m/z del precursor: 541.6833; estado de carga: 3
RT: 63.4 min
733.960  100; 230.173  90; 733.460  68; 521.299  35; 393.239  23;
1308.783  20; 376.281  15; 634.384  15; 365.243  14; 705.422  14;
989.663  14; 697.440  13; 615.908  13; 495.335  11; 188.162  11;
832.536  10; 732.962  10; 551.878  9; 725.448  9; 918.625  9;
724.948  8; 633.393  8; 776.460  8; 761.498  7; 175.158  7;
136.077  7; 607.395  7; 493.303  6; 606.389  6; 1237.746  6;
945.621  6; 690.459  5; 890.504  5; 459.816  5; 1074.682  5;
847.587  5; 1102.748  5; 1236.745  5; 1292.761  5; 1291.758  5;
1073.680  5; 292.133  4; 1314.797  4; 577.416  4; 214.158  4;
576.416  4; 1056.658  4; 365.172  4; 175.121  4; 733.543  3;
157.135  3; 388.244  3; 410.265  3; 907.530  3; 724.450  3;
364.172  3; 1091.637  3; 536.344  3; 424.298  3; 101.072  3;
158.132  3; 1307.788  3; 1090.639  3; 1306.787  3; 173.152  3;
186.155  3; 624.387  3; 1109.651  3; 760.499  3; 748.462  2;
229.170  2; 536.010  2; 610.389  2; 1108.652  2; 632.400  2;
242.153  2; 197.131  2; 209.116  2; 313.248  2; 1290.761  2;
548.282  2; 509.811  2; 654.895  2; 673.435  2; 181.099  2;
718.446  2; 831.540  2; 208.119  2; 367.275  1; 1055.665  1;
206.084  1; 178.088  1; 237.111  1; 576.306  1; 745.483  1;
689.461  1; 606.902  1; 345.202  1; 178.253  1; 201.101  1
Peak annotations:
y1 +K[+229.1629]	376.281
y2 +K[+229.1629]	733.543
y2^2	367.275
y3 +N	847.587
y3^2	424.298
y4 +A	918.625
y4^2	459.816
y5 +A	989.663
y5^2	495.335
y6 +I	1102.748
y6^2	551.878
y7^2 +Q	615.908
b1 +[+229.1629]-Y	393.239
b2 +Q	521.299
b3 +I	634.384
b4 +A	705.422
b5 +A	776.460
b6 +N	890.504
b7^2 +K[+229.1629]	624.387
y7-NH3^2	607.395
a1	365.243
a2	493.303
a3	606.389
a5	748.462
prec-NH3^3	536.010
immonium Q	101.072
immonium Y	136.077
intact tag	230.173
prec-NH3^3 M+1	536.344
Assignment: [+229.1629]-YQIAANK[+229.1629]K[+229.1629], 99%
Modified residues: a TMT 6/10/11-plex tag on the N-terminus, a TMT 6/10/11-plex tag on K7 and a TMT 6/10/11-plex tag on K8
Error: +9.6 ppm
Bond coverage: 7 of 7
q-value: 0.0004
Source protein: Extracellular solute-binding protein family 5 (Dhaf_0337, B8G0Y5)
Order taken from the database: none

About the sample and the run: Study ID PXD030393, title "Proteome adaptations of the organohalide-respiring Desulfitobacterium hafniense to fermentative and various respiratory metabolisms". Source species: Desulfitobacterium hafniense DCB-2. Recorded for this sample: strain: DCB-2; material: cells; extract: OFF-Gel peptide fraction; fraction: 12. The digestion used trypsin. The measurements used Orbitrap Fusion Lumos as the mass spectrometer and HCD for fragmentation.